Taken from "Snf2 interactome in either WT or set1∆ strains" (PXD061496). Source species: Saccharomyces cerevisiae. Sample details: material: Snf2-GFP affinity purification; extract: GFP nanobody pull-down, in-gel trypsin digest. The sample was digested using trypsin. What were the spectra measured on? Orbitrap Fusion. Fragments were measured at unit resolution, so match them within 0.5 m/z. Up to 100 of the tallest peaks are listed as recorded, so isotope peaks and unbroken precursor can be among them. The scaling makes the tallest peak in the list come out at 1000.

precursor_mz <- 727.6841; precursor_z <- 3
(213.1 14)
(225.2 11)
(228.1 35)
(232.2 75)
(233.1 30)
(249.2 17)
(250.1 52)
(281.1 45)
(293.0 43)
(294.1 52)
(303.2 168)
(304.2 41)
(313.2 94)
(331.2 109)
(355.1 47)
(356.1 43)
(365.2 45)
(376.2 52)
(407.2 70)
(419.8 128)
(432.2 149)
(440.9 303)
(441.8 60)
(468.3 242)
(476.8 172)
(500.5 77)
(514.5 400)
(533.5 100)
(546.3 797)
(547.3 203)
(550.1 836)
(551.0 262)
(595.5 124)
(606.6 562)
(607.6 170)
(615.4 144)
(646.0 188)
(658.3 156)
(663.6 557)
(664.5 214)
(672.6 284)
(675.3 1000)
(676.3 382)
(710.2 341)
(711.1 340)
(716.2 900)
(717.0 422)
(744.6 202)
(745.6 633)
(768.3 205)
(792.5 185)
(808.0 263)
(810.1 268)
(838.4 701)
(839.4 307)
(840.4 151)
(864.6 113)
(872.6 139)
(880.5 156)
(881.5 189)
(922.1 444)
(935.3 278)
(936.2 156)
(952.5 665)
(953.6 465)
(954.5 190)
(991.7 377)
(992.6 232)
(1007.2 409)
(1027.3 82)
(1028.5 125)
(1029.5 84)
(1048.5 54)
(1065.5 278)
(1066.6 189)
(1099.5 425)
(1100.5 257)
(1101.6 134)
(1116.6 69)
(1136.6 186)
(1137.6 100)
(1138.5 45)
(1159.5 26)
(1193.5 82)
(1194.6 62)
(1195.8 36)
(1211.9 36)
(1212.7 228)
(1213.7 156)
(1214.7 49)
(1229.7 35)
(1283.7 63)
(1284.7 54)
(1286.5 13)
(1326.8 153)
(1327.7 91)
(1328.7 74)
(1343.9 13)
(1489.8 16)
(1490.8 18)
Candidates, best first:
#1 QALD[Carbamidomethyl]LYHFALNYENEAGR [0.70]
Observed mass: 2180.030 Da
Fragment ions:
ion	m/z
y2	232.2
y3	303.2
b3	313.2
y7²⁺	419.8
y4	432.2
b4-NH3	468.3
y8²⁺	476.8
y9²⁺	533.5
y5	546.3
y5+i	547.3
b10²⁺	615.4
y6-NH3	658.3
b11-H2O²⁺	663.6
b11²⁺	672.6
y6	675.3
y6+i	676.3
y13²⁺	792.5
y7	838.4
y7+i	839.4
b7-H2O	880.5
b7-NH3	881.5
y8	952.5
y8+i	953.6
y16²⁺	991.7
y17²⁺	1027.3
b8-NH3	1028.5
b8-NH3+i	1029.5
y9-NH3	1048.5
y9	1065.5
y9+i	1066.6
b9	1116.6
y10	1136.6
y10+i	1137.6
b10-NH3	1212.7
b10-NH3+i	1213.7
b10	1229.7
y11	1283.7
y11+i	1284.7
b12-NH3	1489.8
b12-NH3+i	1490.8